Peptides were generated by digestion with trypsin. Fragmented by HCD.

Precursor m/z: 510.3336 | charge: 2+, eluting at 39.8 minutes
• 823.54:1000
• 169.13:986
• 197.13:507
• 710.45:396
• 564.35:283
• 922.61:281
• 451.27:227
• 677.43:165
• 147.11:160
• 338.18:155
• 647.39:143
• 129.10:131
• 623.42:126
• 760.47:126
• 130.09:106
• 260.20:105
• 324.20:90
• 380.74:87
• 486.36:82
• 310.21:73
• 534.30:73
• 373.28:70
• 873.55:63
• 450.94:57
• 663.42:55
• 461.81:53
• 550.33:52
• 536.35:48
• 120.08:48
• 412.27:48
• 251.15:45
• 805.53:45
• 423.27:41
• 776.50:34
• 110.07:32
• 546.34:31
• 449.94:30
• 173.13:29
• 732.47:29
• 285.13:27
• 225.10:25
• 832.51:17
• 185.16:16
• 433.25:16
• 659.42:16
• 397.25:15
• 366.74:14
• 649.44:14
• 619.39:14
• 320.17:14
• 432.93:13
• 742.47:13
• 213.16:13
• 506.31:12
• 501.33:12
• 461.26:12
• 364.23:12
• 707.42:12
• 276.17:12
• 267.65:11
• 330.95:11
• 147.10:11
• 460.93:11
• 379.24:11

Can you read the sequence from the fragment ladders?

The neutral mass of the precursor (m/z 510.3336, 2+) is 1018.653 Da.

y series read C-terminus first; origin at water plus a proton (19.018):
y1 147.11: +128.09 = K
y2 260.20: +113.09 = L/I
y3 373.28: +113.08 = L/I
y4 486.36: +113.08 = L/I
y5 623.42: +137.06 = H
y6 710.45: +87.03 = S
y7 823.54: +113.09 = L/I
y8 922.61: +99.07 = V
MH+ exceeds the last y ion by 97.05, corresponding to P

b series, read from the N-terminus, starting from a proton (1.007):
b2 197.13: +196.12 = maybe P + V; order not shown
b3 310.21: +113.08 = L/I
b4 397.25: +87.04 = S
b5 534.30: +137.05 = H
b6 647.39: +113.09 = L/I
b7 760.47: +113.08 = L/I
b8 873.55: +113.08 = L/I
How far from the last b ion to MH+ minus water? 128.10 = K

Match = PVLSHLLLK, mass (calc.) = 1018.654 Da. Telling L from I takes more than these masses.

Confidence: secure, 99%
Peak labels:
  147.11 y_1
  260.20 y_2
  373.28 y_3
  486.36 y_4
  623.42 y_5
  710.45 y_6
  823.54 y_7
  412.27 y_7²⁺
  922.61 y_8
  461.81 y_8²⁺
  197.13 b_2
  310.21 b_3
  397.25 b_4
  534.30 b_5
  267.65 b_5²⁺
  647.39 b_6
  324.20 b_6²⁺
  760.47 b_7
  380.74 b_7²⁺
  873.55 b_8
  129.10 y_1-H2O
  130.09 y_1-NH3
  805.53 y_7-H2O
  379.24 b_4-H2O
  169.13 a_2
  506.31 a_5
  619.39 a_6
  732.47 a_7
  501.33 parent-H2O²⁺
  185.16 VL-CO internal
  213.16 VL internal
  225.10 SH internal
  251.15 HL internal
  320.17 LSH-H2O internal
  338.18 LSH internal
  364.23 HLL internal
  451.27 LSHL internal
  110.07 imm(H)